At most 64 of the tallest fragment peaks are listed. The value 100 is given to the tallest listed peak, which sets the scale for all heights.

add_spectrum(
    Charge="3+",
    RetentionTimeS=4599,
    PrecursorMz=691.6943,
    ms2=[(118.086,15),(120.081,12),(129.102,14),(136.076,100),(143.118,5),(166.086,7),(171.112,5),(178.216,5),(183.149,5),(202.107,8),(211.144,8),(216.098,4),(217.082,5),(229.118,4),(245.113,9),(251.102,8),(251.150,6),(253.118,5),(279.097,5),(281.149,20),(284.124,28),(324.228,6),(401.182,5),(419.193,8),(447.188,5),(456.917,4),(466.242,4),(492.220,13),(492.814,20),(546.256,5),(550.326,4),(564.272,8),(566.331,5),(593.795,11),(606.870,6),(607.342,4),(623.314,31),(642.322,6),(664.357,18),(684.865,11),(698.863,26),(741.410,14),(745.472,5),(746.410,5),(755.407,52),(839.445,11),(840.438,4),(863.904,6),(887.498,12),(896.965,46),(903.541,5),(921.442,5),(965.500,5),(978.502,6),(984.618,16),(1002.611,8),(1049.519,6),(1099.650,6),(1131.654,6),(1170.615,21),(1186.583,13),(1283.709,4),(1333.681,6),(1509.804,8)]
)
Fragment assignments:
- 118.086: y1 +V
- 281.149: y2 +Y
- 564.272: y5 +PAD
- 623.314: b5
- 1049.519: b9
- 1186.583: b10 +H
- 593.795: b10^2
- 642.322: b11^2 +P
- 698.863: b12^2 +I
- 1509.804: b13 +I
- 755.407: b13^2
- 839.445: b15^2 +PA
- 896.965: b16^2 +D
- 978.502: b17^2 +Y
- 546.256: y5-H2O
- 492.220: b4-H2O
- 746.410: b13-H2O^2
- 217.082: a2
- 183.149: LP-CO internal
- 211.144: LP internal
- 229.118: LD internal
- 251.102: DY-CO internal
- 251.150: HL internal
- 279.097: DY internal
- 284.124: PAD internal
- 324.228: PII internal
- 447.188: PADY internal
- 607.342: PIIPAD internal
- 136.076: imm. Y
Proposed peptides:
1. DEKHLPTLDHPIIPADYV (very high)
Modifications: none; Calculated mass: 2072.0579 Da; Precursor mass error: +1.5 ppm; Cleavages seen: 9 of 17; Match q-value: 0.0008; Protein match: Carbamoyl-phosphate synthase [ammonia], mitochondrial (CPS1, P31327); Residues: 1289-1306; Stretches of unproven order: D1-L5, P6-D9, P14-A15

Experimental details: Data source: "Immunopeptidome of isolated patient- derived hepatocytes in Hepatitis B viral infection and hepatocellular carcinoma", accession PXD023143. Source organism: Homo sapiens. Experimental condition: extract: HLA-I bound peptides (immunoprecipitation). The peptides were not produced by a protease digestion step. Recorded with HCD fragmentation (instrument: Orbitrap Fusion Lumos).